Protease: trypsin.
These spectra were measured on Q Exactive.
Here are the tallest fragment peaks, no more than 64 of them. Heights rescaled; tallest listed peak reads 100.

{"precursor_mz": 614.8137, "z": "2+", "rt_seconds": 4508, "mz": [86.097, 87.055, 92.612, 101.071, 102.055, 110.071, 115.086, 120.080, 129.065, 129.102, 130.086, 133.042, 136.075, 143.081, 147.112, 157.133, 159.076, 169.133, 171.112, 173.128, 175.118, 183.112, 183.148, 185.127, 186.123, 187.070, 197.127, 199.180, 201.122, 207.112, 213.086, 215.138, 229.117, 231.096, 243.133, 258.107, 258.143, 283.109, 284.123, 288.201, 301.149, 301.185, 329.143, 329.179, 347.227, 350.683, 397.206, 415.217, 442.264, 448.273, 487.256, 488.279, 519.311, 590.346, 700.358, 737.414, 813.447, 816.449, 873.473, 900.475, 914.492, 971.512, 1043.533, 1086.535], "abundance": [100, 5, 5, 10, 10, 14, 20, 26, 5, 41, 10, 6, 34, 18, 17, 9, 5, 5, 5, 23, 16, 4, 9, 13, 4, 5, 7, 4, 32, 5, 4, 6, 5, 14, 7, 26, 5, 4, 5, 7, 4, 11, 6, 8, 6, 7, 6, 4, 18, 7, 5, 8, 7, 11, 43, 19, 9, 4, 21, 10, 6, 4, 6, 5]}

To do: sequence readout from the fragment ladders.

Precursor: m/z 614.8137; charge: 2+; neutral mass: 1227.613 Da.

With water plus a proton (19.018) as the starting point, the y ladder from the C-terminus reads:
y1 147.112: +128.094 = K
y3 347.227: +200.115 = tentatively L/I + S, or T + V, order unknown
y4 448.273: +101.046 = T
y5 519.311: +71.038 = A
y6 590.346: +71.035 = A
y7 737.414: +147.068 = F
y8 900.475: +163.061 = Y
y9 971.512: +71.037 = A
y10 1086.535: +115.023 = D
Gap between the last y ion and the whole peptide (MH+): 142.09 = possibly A + A

With a proton (1.007) as the starting point, the b ladder from the N-terminus reads:
b2 143.081: +142.074 = possibly A + A
b3 258.107: +115.026 = D
b4 329.143: +71.036 = A

What the steps support is (142.074 Da)DAYFAAT(200.115 Da)K; they leave the rest open.

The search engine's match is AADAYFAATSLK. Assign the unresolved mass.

142.074 Da is AA, whose residues add up to 142.074.
200.115 Da is SL, whose residues add up to 200.116.
Whole peptide: calculated 1227.614 Da, measured 1227.613.

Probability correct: 0.99
What each peak is:
* 147.112 = y1
* 347.227 = y3
* 448.273 = y4
* 519.311 = y5
* 590.346 = y6
* 737.414 = y7
* 900.475 = y8
* 971.512 = y9
* 1086.535 = y10
* 143.081 = b2
* 258.107 = b3
* 329.143 = b4
* 129.102 = y1-H2O
* 130.086 = y1-NH3
* 115.086 = a2
* 301.149 = a4
* 159.076 = internal AD-CO
* 173.128 = internal SL-CO
* 183.112 = internal SL-H2O
* 187.070 = internal AD
* 201.122 = internal SL
* 86.097 = Imm-L/I
* 120.080 = Imm-F
* 136.075 = Imm-Y